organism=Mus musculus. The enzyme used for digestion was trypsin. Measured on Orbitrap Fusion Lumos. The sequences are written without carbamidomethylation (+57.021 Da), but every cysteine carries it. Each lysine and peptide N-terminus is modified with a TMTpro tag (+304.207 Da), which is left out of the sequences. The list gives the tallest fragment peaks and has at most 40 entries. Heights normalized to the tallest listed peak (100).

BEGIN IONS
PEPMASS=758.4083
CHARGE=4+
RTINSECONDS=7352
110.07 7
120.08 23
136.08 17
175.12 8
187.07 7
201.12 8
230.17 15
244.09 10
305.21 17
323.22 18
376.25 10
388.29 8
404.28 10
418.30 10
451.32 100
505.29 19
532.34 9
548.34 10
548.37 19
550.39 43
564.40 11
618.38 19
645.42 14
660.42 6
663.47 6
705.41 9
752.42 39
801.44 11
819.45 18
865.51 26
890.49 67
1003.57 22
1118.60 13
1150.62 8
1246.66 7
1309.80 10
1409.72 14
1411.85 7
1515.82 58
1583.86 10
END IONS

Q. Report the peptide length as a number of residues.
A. 23 residues long.

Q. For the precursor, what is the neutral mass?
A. The calculation (m/z − 1.00728) × 4 returns 3029.604 Da.

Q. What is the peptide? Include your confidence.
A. AEISNAIDQYVTGTIGEGEDLVK (confidence 99%)

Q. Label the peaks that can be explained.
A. 451.32 (y1 +K) | 550.39 (y2 +V) | 663.47 (y3 +L) | 1150.62 (y8) | 376.25 (b1 +A) | 505.29 (b2 +E) | 618.38 (b3 +I) | 705.41 (b4 +S) | 819.45 (b5 +N) | 890.49 (b6 +A) | 1003.57 (b7 +I) | 1118.60 (b8 +D) | 1246.66 (b9 +Q) | 1409.72 (b10 +Y) | 801.44 (b5-H2O) | 187.07 (int GE) | 201.12 (int IS) | 244.09 (int DQ) | 136.08 (Y immonium) | 305.21 (intact tag)

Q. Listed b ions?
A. b1, b2, b3, b4, b5, b6, b7, b8, b9 and b10.